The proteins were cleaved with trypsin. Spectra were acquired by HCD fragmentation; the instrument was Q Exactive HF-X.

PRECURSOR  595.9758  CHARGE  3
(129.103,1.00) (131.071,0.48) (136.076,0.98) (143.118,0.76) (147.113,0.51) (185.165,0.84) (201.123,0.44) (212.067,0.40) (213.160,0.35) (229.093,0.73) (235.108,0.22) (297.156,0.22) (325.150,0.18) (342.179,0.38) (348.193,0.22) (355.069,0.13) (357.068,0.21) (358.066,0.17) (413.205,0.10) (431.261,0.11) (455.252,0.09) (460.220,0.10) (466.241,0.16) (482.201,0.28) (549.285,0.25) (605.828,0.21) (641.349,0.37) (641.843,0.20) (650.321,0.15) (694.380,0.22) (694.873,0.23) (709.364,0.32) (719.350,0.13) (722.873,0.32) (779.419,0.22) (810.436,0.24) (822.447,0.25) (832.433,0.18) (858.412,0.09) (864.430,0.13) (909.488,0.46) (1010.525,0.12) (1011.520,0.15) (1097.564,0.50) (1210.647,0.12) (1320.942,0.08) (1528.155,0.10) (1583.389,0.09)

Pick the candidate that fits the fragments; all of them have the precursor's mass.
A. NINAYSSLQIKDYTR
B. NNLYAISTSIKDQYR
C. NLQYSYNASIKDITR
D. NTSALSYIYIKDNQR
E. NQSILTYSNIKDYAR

Answer: B, NNLYAISTSIKDQYR. Matched b and y fragment ions: 4 for A, 15 for B, 0 for C, 0 for D and 0 for E.

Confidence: 0.99
Interpreted peaks: 136.076 = immonium Y, 201.123 = internal IS, 212.067 = b2-NH3, 229.093 = b2, 235.108 = internal YA, 325.150 = b3-NH3, 342.179 = b3, 348.193 = internal LYA, 455.252 = y7²⁺, 466.241 = y3, 549.285 = y9²⁺, 605.828 = y10²⁺, 641.349 = y11²⁺, 709.364 = y5, 722.873 = y12²⁺, 779.419 = y13²⁺, 822.447 = y6, 909.488 = y7, 1010.525 = y8, 1011.520 = y8 M+1, 1097.564 = y9, 1210.647 = y10